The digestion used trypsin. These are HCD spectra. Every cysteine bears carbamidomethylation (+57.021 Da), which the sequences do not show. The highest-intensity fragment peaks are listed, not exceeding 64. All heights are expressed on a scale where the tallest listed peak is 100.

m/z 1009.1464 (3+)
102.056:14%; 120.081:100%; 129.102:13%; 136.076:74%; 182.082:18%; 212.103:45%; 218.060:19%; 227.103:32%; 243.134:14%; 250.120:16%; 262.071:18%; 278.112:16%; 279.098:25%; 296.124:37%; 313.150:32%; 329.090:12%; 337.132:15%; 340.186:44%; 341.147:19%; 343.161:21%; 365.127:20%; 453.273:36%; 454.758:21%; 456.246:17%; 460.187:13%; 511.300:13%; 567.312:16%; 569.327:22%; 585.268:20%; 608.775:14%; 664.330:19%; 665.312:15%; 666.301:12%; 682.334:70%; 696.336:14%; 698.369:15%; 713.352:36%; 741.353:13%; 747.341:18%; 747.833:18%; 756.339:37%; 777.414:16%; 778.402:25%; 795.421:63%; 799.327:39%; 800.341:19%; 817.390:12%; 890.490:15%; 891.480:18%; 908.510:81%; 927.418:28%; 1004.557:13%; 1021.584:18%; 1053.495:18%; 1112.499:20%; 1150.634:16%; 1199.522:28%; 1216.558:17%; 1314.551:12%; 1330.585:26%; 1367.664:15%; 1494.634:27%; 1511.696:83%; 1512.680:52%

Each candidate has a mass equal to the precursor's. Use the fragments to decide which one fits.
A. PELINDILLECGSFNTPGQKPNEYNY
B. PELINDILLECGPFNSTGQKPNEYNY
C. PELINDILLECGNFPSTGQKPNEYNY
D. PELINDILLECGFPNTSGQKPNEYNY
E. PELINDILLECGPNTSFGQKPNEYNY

Candidate D. Matched ions (b and y): 15 for A, 15 for B, 15 for C, 18 for D and 15 for E.

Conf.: secure
Peak assignments: F immonium (120.081), y13 (1511.696), b8 (908.510), Y immonium (136.076), b6 (682.334), b7 (795.421), int(PN) (212.103), b3 (340.186), y6 (799.327), y13++ (756.339), y2 (296.124), b4 (453.273), b2 (227.103), int(PNT) (313.150), y10 (1199.522), y7 (927.418), y13-NH3 (1494.634), b7-NH3 (778.402), y2-NH3 (279.098), int(IND) (343.161), y9 (1112.499), int(CGF) (365.127), int(PNE) (341.147), int(CG) (218.060), b6-H2O (664.330), y13-NH3++ (747.833), y1 (182.082), b8-NH3 (891.480), y13-H2O++ (747.341), b9 (1021.584), int(LIND) (456.246), b7-H2O (777.414), b5 (567.312), y2-H2O (278.112), b10 (1150.634), b12 (1367.664), b8-H2O (890.490), b6-NH3 (665.312), int(EL) (243.134), E immonium (102.056), int(LECG) (460.187), b9-NH3 (1004.557)